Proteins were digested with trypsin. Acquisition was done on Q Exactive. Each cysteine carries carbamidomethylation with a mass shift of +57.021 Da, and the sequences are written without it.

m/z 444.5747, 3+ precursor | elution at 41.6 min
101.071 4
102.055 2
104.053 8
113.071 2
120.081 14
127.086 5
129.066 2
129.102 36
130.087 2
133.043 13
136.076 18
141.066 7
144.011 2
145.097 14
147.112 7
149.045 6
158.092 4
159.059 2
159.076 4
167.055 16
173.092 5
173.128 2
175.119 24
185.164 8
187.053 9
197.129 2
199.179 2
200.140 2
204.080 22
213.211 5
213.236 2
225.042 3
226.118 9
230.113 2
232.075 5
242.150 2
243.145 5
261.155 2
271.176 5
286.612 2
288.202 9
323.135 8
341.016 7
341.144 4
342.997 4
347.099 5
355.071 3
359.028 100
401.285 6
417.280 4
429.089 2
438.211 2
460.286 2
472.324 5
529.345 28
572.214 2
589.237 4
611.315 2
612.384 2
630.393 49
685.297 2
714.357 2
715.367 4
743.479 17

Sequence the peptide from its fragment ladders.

The precursor has m/z 444.5747 and charge 3+, which gives a neutral mass of 1330.702 Da.

From the C-terminus, the y series, with water plus one proton (19.018) as its origin:
y1 175.119: +156.101 = R
y2 288.202: +113.083 = L/I
y3 401.285: +113.083 = L/I
y4 472.324: +71.039 = A
y5 529.345: +57.021 = G
y6 630.393: +101.048 = T
y7 743.479: +113.086 = L/I
Spacing between the final y ion and MH+: 588.23 = residues not identified by this step

For the b series, read from the N-terminus and start from a proton (1.007):
b2 232.075: +231.068 = possibly A + C(+57.02)
b3 347.099: +115.024 = D
b5 589.237: +242.138 = possibly E + L/I, or K + N

That gives (231.068 Da)D(242.138 Da)LTGALLR; these steps do not settle the rest. Any L could be I.

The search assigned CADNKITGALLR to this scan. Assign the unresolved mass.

Gap 231.068 -> C(+57.02)A (231.068)
Gap 242.138 -> NK (242.138)
The whole peptide comes to 1330.703 Da, against 1330.702 measured.

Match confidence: 0.99
Ion assignments:
133.043 a1
158.092 y1-NH3
175.119 y1
204.080 a2
230.113 int. TGA
232.075 b2
242.150 int. GAL
271.176 y2-NH3
286.612 b5-NH3²⁺
288.202 y2
347.099 b3
401.285 y3
472.324 y4
529.345 y5
572.214 b5-NH3
589.237 b5
612.384 y6-H2O
630.393 y6
685.297 b6-NH3
743.479 y7